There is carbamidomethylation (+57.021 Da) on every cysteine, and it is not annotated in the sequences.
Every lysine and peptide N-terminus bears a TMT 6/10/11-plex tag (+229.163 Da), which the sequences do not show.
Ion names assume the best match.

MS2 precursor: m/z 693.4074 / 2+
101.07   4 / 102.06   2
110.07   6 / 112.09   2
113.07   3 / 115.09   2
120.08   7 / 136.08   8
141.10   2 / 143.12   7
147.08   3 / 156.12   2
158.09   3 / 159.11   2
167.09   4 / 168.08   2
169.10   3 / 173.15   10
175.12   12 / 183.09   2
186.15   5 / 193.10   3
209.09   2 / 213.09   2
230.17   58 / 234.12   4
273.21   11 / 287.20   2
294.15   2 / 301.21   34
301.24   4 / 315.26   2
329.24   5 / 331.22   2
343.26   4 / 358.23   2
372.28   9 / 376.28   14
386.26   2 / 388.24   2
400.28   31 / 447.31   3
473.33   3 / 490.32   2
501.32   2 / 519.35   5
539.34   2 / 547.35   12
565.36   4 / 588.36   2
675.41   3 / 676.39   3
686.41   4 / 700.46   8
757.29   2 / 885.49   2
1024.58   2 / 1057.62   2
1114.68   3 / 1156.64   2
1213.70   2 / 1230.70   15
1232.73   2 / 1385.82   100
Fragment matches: y(1) at 376.28; y(2) at 539.34; y(6) at 885.49; b(1) at 331.22; b(2) at 388.24; b(3) at 501.32; b(4) at 588.36; a(3) at 473.33; Imm-Y at 136.08; tag ion at 230.17
Rank 1: TGLSGTTYK - 0.90
PTMs: only the fixed ones; Molecular formula: C56[13C]8H106N12[15N]2O19; Calculated monoisotopic mass: 1384.7968 Da; Bonds covered: 6 of 8; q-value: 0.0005; Protein: Pilus assembly protein PilY (pilY1, Q0KEK2); Location: 182-190; Organism: Cupriavidus necator; Precursor neutral mass: 1384.800 Da; Order not shown by the fragments: G5-T7

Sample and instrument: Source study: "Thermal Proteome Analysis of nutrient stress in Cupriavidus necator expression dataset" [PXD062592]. In terms of species, the sample is from Cupriavidus necator H16. The sample: strain: H16; material: cells. Proteins were proteolysed with trypsin. Instrument of acquisition: Q Exactive. Fragment m/z values are singly charged equivalents where a charge could be assigned, and as recorded otherwise.